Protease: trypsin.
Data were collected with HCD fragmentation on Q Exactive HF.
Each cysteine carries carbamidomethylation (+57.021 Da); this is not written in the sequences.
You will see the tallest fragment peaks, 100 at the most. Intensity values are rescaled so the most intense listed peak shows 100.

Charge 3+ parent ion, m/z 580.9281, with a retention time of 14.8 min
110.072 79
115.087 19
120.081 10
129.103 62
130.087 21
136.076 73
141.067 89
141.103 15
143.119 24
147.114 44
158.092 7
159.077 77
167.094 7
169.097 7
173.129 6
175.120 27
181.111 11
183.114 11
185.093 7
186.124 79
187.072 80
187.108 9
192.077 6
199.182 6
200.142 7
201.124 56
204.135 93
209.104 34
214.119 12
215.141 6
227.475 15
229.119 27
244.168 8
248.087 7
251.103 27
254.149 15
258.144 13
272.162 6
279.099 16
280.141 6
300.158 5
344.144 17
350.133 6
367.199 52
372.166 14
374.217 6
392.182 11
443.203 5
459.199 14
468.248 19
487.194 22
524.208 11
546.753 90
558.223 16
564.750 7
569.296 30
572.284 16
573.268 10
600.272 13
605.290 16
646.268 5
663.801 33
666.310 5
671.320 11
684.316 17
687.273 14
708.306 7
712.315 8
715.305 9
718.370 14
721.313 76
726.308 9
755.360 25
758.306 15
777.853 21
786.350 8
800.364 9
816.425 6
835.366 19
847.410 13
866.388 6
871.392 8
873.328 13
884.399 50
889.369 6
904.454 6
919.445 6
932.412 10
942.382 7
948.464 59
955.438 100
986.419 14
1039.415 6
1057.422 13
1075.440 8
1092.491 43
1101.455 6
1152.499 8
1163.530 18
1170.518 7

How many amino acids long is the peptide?
16 residues long.

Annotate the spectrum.
y1 147.114, y2 204.135, y3 367.199, y4 468.248, y5 569.296, y6 684.316, y7 755.360, y8 884.399, y9 955.438, y10 1092.491, y10²⁺ 546.753, y11 1163.530, y12²⁺ 663.801, y13²⁺ 721.313, y14²⁺ 777.853, y15²⁺ 835.366, b2 187.072, b3 300.158, b7 786.350, b9 986.419, y1-H2O 129.103, y1-NH3 130.087, y2-H2O 186.124, y2-NH3 187.108, y6-H2O 666.310, y8-H2O 866.388, y11-H2O²⁺ 573.268, y13-H2O²⁺ 712.315, a2 159.077, a3 272.162, int(AH-CO) 181.111, int(DI-CO) 201.124, int(AH) 209.104, int(DI) 229.119, int(DY-CO) 251.103, int(DY) 279.099, int(AHA) 280.141, int(DID) 344.144, int(DYA) 350.133, int(YAH) 372.166, int(IDY) 392.182, int(YAHA) 443.203, int(DYAH) 487.194, imm(H) 110.072, imm(Y) 136.076

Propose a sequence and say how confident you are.
ADIDYAHAEADTTYGK, 99%

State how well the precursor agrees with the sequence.
Using the theoretical m/z of 580.9286, one obtains an error of -0.8 ppm.

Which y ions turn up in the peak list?
y1, y2, y3, y4, y5, y6, y7, y8, y9, y10, y11, y12, y13, y14 and y15.